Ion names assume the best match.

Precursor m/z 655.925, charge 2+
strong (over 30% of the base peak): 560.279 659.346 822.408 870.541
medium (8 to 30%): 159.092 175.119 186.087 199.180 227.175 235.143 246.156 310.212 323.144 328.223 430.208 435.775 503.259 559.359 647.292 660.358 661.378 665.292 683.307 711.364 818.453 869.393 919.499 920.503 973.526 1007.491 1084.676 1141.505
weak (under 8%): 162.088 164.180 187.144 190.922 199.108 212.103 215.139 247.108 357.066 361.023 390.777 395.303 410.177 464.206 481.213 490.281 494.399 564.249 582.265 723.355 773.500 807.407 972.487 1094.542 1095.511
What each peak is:
175.12 y1
199.18 a2
227.18 b2
310.21 b3-H2O
328.22 b3
435.78 y8^2
559.36 y5
773.50 y7
870.54 y8
1084.68 y10
Candidates, best first: {"LLTLPTILTIGR": "confident"}
Modified residues: none
Calculated monoisotopic mass: 1309.8333 Da
Explained intensity: 29%
Probably mixed in: NAHSATTWSGQYVGGAEAR (3+, m/z 654.97): b2 186.09, y2 246.16, b4 410.18, b5 481.21, y5 503.26, y6 560.28, b6 582.27, y7 659.35, b7 683.31, y8 822.41, b8 869.39, y10 1007.49, b11 1141.51

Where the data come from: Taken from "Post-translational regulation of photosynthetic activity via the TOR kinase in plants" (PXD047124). The sample was prepared from Nicotiana benthamiana. The sample: material: leaf; treatment: biotin labelling; extract: streptavidin enrichment of biotinylated proteins. Digestion enzyme: trypsin. Instrument = Q Exactive; fragmentation = HCD.